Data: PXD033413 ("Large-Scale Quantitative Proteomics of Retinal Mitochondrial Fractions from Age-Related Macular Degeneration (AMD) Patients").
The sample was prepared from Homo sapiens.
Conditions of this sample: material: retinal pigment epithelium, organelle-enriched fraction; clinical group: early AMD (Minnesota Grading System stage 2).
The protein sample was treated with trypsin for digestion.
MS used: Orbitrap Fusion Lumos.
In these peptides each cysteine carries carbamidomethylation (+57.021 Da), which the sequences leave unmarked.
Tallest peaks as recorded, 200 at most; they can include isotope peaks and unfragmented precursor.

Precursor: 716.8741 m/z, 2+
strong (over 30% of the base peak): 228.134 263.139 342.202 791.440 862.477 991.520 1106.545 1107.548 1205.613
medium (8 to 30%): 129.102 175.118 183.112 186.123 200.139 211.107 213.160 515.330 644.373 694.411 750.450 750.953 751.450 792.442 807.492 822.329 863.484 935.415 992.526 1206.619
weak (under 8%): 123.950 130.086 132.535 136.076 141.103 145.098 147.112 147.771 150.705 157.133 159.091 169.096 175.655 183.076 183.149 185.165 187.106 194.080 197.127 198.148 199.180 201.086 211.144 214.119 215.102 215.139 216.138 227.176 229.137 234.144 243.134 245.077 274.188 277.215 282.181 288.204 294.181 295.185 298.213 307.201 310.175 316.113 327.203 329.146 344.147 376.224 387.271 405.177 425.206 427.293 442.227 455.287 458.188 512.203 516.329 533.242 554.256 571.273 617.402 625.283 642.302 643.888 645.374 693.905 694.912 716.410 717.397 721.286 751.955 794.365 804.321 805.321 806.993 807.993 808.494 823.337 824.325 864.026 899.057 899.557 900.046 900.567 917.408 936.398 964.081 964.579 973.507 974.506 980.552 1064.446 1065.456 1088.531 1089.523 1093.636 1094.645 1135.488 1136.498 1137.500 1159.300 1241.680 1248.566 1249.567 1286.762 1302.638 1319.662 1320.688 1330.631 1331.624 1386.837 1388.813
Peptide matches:
1. LNVDEAFEQLVR | near certain
Molecular formula: C63H101N17O21
Matched intensity: 61%
Bond coverage: 11 of 11
Neutral mass: 1431.734 Da
Order not shown by the fragments: none
Ion assignments:
175.118,y1
274.188,y2
387.271,y3
515.330,y4
644.373,y5
791.440,y6
862.477,y7
991.520,y8
1106.545,y9
1205.613,y10
1319.662,y11
228.134,b2
327.203,b3
442.227,b4
571.273,b5
642.302,b6
973.507,y8-H2O
1088.531,y9-H2O
1302.638,y11-NH3
211.107,b2-NH3
310.175,b3-NH3
425.206,b4-NH3
625.283,b6-NH3
200.139,a2
183.076,EA-H2O internal
185.165,LV-CO internal
186.123,NV-CO internal
187.106,VD-CO internal
201.086,EA internal
213.160,LV internal
214.119,NV internal
215.102,VD internal
245.077,DE internal
316.113,DEA internal
329.146,NVD internal
344.147,VDE internal
405.177,FEQ internal
458.188,NVDE internal
229.137,b2 isotope
516.329,y4 isotope
645.374,y5 isotope
792.442,y6 isotope
863.484,y7 isotope
974.506,y8-H2O isotope
992.526,y8 isotope
1107.548,y9 isotope
1206.619,y10 isotope
Likely interfering peptide: KTCESDTLEALLLTASERPKPLLFK/4 at m/z 715.89, with y1 147.112, y2 294.181, y5 617.402, b6 721.286, b7 822.329, b8 935.415, b10 1135.488